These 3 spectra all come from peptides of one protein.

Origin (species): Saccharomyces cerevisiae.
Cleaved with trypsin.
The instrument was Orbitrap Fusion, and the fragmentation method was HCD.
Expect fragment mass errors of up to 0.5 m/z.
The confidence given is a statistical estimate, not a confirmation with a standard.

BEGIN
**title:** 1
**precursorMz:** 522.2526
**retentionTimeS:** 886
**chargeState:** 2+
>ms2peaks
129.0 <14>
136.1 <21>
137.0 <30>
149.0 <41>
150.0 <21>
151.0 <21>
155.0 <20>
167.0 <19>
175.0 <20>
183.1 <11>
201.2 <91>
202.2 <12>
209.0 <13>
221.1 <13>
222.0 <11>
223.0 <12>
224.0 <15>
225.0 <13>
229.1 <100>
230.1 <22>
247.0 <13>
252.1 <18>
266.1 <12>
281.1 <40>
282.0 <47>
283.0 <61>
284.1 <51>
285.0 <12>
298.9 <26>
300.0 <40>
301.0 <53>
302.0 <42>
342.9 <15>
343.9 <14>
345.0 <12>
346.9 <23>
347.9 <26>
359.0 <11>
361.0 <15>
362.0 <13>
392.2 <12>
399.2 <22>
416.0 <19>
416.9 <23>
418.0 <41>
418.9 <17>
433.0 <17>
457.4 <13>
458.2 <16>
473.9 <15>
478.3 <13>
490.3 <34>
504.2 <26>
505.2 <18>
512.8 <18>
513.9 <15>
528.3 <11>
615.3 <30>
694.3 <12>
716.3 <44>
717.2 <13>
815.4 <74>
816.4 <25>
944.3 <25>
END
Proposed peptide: VEVTSEDEK(+8.01)
Certainty: 99%
Alternative assignments: -
Marked peaks: 137.0 -> y1-H2O, 155.0 -> y1, 201.2 -> a2, 229.1 -> b2, 266.1 -> y2-H2O, 399.2 -> y3, 528.3 -> y4, 615.3 -> y5, 716.3 -> y6, 717.2 -> y6 isotope, 815.4 -> y7, 816.4 -> y7 isotope, 944.3 -> y8

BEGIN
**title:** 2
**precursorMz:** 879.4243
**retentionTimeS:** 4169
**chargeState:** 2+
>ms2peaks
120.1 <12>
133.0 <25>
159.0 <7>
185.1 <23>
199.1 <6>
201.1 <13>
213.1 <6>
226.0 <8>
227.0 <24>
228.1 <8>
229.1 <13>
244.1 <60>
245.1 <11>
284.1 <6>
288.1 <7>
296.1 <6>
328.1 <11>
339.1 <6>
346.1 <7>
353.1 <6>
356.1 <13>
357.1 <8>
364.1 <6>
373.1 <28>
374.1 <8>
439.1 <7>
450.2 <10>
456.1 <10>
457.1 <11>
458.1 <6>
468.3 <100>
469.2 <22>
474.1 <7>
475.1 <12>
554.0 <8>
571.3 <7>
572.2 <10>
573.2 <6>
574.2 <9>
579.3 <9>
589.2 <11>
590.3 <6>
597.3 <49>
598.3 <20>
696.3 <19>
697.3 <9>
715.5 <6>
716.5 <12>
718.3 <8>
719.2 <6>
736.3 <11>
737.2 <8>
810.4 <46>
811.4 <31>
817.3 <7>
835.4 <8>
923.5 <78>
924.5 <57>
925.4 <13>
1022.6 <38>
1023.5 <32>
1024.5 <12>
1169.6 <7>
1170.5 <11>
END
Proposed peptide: DQETDFVLNVEPWR(+10.01)
Certainty: 99%
Alternative assignments: -
Marked peaks: 120.1 -> imm. F, 159.0 -> imm. W, 185.1 -> y1, 226.0 -> b2-H2O, 227.0 -> b2-NH3, 244.1 -> b2, 353.1 -> y2-H2O, 356.1 -> b3-NH3, 373.1 -> b3, 374.1 -> b3 isotope, 450.2 -> y3-H2O, 456.1 -> b4-H2O, 457.1 -> b4-NH3, 468.3 -> y3, 469.2 -> y3 isotope, 474.1 -> b4, 571.3 -> b5-H2O, 572.2 -> b5-NH3, 579.3 -> y4-H2O, 589.2 -> b5, 597.3 -> y4, 598.3 -> y4 isotope, 696.3 -> y5, 697.3 -> y5 isotope, 718.3 -> b6-H2O, 736.3 -> b6, 810.4 -> y6, 811.4 -> y6 isotope, 817.3 -> b7-H2O, 835.4 -> b7, 923.5 -> y7, 924.5 -> y7 isotope, 1022.6 -> y8, 1169.6 -> y9

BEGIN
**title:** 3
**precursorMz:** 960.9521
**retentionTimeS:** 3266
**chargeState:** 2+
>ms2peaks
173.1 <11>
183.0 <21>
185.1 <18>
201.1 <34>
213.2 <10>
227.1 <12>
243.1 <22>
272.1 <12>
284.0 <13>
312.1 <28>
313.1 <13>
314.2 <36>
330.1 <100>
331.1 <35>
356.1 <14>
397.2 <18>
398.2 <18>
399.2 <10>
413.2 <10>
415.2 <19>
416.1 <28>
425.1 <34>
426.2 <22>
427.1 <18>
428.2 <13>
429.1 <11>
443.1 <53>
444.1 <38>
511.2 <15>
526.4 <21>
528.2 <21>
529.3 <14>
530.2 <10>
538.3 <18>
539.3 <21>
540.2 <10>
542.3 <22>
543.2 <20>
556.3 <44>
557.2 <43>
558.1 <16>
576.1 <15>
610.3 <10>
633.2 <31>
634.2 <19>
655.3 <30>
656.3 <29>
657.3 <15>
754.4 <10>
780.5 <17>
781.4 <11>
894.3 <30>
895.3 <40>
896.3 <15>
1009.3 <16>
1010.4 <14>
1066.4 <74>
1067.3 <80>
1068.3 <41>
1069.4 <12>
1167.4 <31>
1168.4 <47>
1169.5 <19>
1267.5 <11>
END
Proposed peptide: EAEILVVTGDNFGC(+57.02)GSSR(+10.01)
Certainty: 99%
Alternative assignments: -
Marked peaks: 173.1 -> a2, 183.0 -> b2-H2O, 185.1 -> y1, 201.1 -> b2, 272.1 -> y2, 312.1 -> b3-H2O, 330.1 -> b3, 415.2 -> a4, 416.1 -> y4, 425.1 -> b4-H2O, 443.1 -> b4, 528.2 -> a5, 556.3 -> b5, 576.1 -> y5, 633.2 -> y6, 655.3 -> b6, 754.4 -> b7, 894.3 -> y8, 1009.3 -> y9, 1066.4 -> y10, 1167.4 -> y11

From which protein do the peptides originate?
3-isopropylmalate dehydratase (LEU1, P07264).

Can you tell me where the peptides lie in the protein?
VEVTSEDEK (491-499), DQETDFVLNVEPWR (600-613), EAEILVVTGDNFGCGSSR (614-631).

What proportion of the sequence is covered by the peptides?
Covered: 41 of 779 residues = 5%.